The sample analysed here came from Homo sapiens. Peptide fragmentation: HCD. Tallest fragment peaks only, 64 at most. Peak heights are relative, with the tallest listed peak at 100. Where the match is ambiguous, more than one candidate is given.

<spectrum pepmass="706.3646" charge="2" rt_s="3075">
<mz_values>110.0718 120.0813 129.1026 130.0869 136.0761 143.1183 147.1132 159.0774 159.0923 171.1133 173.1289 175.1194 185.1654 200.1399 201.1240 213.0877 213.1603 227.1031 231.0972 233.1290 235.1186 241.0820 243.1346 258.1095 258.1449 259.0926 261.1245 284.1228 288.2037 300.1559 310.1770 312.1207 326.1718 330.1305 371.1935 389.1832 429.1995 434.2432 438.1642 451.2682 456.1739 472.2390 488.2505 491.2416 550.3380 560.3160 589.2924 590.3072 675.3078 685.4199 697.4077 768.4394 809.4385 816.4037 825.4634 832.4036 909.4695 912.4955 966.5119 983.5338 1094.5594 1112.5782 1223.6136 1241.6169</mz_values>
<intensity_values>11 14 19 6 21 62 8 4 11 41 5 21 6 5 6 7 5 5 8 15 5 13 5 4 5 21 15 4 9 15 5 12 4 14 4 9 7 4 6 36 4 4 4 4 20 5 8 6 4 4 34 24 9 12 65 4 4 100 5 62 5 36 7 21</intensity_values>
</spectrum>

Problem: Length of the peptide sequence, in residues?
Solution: The peptide has 13 residues.

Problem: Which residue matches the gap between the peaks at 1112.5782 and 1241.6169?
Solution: The distance between the peaks is 129.0387, which fits the residue mass of glutamate (E), 129.0426.

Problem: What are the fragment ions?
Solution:
175.1194: y1 +R
288.2037: y2 +L
451.2682: y3 +Y
550.3380: y4 +V
697.4077: y5 +F
768.4394: y6 +A
825.4634: y7 +G
912.4955: y8 +S
983.5338: y9 +A
1112.5782: y10 +E
1241.6169: y11 +E
171.1133: b2 +GI
300.1559: b3 +E
429.1995: b4 +E
434.2432: y3-NH3
966.5119: y9-NH3
1094.5594: y10-H2O
1223.6136: y11-H2O
143.1183: a2
159.0774: internal AS
231.0972: internal EE-CO
241.0820: internal EE-H2O
243.1346: internal IE
259.0926: internal EE
312.1207: internal EEA-H2O
330.1305: internal EEA
120.0813: imm(F)
136.0761: imm(Y)

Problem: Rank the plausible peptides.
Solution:
1. GIEEASGAFVYLR	0.99

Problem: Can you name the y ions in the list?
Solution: y1, y2, y3, y4, y5, y6, y7, y8, y9, y10 and y11.